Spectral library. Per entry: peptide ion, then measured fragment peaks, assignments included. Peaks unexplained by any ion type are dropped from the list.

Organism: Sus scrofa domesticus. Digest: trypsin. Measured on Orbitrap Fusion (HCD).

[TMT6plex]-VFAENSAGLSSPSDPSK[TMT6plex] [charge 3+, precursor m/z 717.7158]
Mz=120.080; I=12; ann=imm F
Mz=157.096; I=7; ann=SP-CO internal
Mz=185.092; I=7; ann=SP internal
Mz=230.169; I=29; ann=cleaved tag
Mz=280.683; I=6; ann=y3 2+
Mz=282.108; I=7; ann=PSD-H2O internal
Mz=300.118; I=11; ann=PSD internal
Mz=301.243; I=4; ann=a1
Mz=329.238; I=8; ann=b1
Mz=376.275; I=29; ann=y1
Mz=463.307; I=13; ann=y2
Mz=476.306; I=9; ann=b2
Mz=547.344; I=17; ann=b3
Mz=560.359; I=100; ann=y3
Mz=675.387; I=9; ann=y4
Mz=676.386; I=20; ann=b4
Mz=762.419; I=10; ann=y5
Mz=790.427; I=14; ann=b5
Mz=859.466; I=31; ann=y6
Mz=877.459; I=16; ann=b6
Mz=946.504; I=8; ann=y7
Mz=948.496; I=11; ann=b7
Mz=1005.517; I=34; ann=b8
Mz=1033.536; I=4; ann=y8
Mz=1118.608; I=7; ann=b9
Mz=1187.630; I=5; ann=b10-H2O
Reliability: 0.99

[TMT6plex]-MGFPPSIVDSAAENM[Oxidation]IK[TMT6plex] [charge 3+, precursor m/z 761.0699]
Mz=120.081; I=15; ann=imm F
Mz=230.170; I=71; ann=cleaved tag
Mz=284.124; I=8; ann=VDS-H2O internal
Mz=302.133; I=5; ann=VDS internal
Mz=376.275; I=100; ann=y1
Mz=418.232; I=11; ann=b2
Mz=489.359; I=29; ann=y2
Mz=537.304; I=17; ann=a3
Mz=565.299; I=89; ann=b3
Mz=572.396; I=9; ann=y3-CH4SO
Mz=609.323; I=8; ann=PPSIVD internal
Mz=662.351; I=6; ann=b4
Mz=686.438; I=18; ann=y4-CH4SO
Mz=750.436; I=11; ann=y4
Mz=815.480; I=14; ann=y5-CH4SO
Mz=818.438; I=5; ann=a6
Mz=828.424; I=35; ann=b6-H2O
Mz=846.436; I=34; ann=b6
Mz=879.479; I=8; ann=y5
Mz=886.514; I=11; ann=y6-CH4SO
Mz=931.521; I=10; ann=a7
Mz=941.505; I=5; ann=b7-H2O
Mz=950.512; I=11; ann=y6
Mz=959.517; I=31; ann=b7
Reliability: 0.99

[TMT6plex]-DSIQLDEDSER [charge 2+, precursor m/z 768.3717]
Mz=102.055; I=11; ann=imm E
Mz=158.092; I=16; ann=y1-NH3
Mz=175.118; I=82; ann=y1
Mz=230.170; I=89; ann=cleaved tag
Mz=345.197; I=47; ann=b1
Mz=391.193; I=100; ann=y3
Mz=404.232; I=13; ann=a2
Mz=432.229; I=34; ann=b2
Mz=506.219; I=12; ann=y4
Mz=517.317; I=10; ann=a3
Mz=545.313; I=22; ann=b3
Mz=635.261; I=46; ann=y5
Mz=645.380; I=17; ann=a4
Mz=673.370; I=48; ann=b4
Mz=750.289; I=8; ann=y6
Mz=759.367; I=11; ann=prec-H2O 2+
Mz=759.865; I=20; ann=prec-NH3 2+
Mz=786.455; I=15; ann=b5
Mz=901.480; I=41; ann=b6
Mz=1030.526; I=10; ann=b7
Mz=1145.547; I=27; ann=b8
Mz=1191.552; I=16; ann=y10
Reliability: 0.99

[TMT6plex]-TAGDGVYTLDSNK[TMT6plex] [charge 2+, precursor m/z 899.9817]
Mz=136.076; I=3; ann=imm Y
Mz=230.170; I=100; ann=cleaved tag
Mz=303.223; I=9; ann=a1
Mz=331.218; I=23; ann=b1
Mz=374.260; I=6; ann=a2
Mz=376.275; I=29; ann=y1
Mz=402.255; I=14; ann=b2
Mz=459.276; I=8; ann=b3
Mz=490.318; I=10; ann=y2
Mz=574.303; I=71; ann=b4
Mz=577.350; I=64; ann=y3
Mz=631.324; I=23; ann=b5
Mz=692.376; I=15; ann=y4
Mz=702.397; I=17; ann=a6
Mz=730.392; I=28; ann=b6
Mz=805.460; I=12; ann=y5
Mz=865.458; I=5; ann=a7
Mz=890.974; I=13; ann=prec-H2O 2+
Mz=891.474; I=20; ann=prec-NH3 2+
Mz=893.454; I=13; ann=b7
Mz=906.508; I=15; ann=y6
Mz=976.490; I=4; ann=b8-H2O
Mz=994.502; I=8; ann=b8
Mz=1069.569; I=20; ann=y7
Mz=1107.584; I=5; ann=b9
Mz=1222.612; I=18; ann=b10
Mz=1225.658; I=20; ann=y9
Mz=1309.644; I=3; ann=b11
Mz=1397.705; I=5; ann=y11
Mz=1423.696; I=3; ann=b12
Mz=1468.740; I=4; ann=y12
Reliability: 0.99

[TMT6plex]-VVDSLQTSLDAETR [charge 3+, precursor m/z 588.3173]
Mz=101.071; I=9; ann=imm Q
Mz=158.092; I=5; ann=y1-NH3
Mz=175.118; I=17; ann=y1
Mz=187.071; I=4; ann=DA internal
Mz=230.170; I=66; ann=cleaved tag
Mz=259.139; I=8; ann=y2-NH3
Mz=276.166; I=38; ann=y2
Mz=301.244; I=11; ann=a1
Mz=316.150; I=4; ann=DSL internal
Mz=329.238; I=19; ann=b1
Mz=405.207; I=5; ann=y3
Mz=428.306; I=13; ann=b2
Mz=476.246; I=39; ann=y4
Mz=543.333; I=73; ann=b3
Mz=591.272; I=34; ann=y5
Mz=602.369; I=7; ann=a4
Mz=612.354; I=27; ann=b4-H2O
Mz=630.365; I=100; ann=b4
Mz=704.357; I=15; ann=y6
Mz=715.454; I=13; ann=a5
Mz=725.436; I=6; ann=b5-H2O
Mz=743.449; I=28; ann=b5
Mz=791.388; I=22; ann=y7
Mz=871.504; I=8; ann=b6
Mz=892.434; I=30; ann=y8
Mz=1003.472; I=7; ann=y9-NH3
Mz=1020.497; I=5; ann=y9
Reliability: 0.99